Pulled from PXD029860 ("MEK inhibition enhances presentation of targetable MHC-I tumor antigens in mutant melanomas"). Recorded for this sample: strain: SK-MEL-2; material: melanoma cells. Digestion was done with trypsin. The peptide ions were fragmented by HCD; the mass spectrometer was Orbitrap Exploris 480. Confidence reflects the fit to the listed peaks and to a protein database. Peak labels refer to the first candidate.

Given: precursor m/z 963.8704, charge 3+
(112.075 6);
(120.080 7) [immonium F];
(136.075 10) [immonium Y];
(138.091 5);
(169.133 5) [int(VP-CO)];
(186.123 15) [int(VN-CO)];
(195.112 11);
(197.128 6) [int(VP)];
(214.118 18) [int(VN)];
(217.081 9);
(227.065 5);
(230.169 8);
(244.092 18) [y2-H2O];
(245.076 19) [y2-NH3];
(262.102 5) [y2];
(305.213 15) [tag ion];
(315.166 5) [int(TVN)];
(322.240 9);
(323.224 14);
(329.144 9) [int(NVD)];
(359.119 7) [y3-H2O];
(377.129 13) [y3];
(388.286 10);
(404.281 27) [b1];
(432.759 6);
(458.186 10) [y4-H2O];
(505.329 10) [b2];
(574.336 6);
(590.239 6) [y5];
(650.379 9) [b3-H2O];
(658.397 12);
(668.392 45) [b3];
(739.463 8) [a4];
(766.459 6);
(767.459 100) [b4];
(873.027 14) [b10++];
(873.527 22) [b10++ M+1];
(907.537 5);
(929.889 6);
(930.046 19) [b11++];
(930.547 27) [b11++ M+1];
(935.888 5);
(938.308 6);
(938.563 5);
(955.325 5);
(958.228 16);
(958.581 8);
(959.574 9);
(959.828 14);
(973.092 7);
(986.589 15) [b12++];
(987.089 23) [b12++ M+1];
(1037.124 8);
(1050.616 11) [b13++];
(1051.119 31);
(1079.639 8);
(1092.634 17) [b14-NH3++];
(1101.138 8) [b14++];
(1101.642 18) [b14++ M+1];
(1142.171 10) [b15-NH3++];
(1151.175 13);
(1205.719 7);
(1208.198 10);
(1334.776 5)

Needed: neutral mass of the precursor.
The expression (m/z − 1.00728) × 3 evaluates to 2888.589 Da.

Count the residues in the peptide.
Its length is 20 residues.

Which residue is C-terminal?
Asparagine, written N.

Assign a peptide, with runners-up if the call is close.
[+304.2071]-VTYVPVTTFK[+304.2071]NLQTVNVDEN, confident, 99%

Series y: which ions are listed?
y2, y3 and y5.

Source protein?
Large ribosomal subunit protein eL31 (RPL31, P62899), residues 106 to 125.

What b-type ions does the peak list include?
b1, b2, b3, b4, b10, b11, b12, b13 and b14.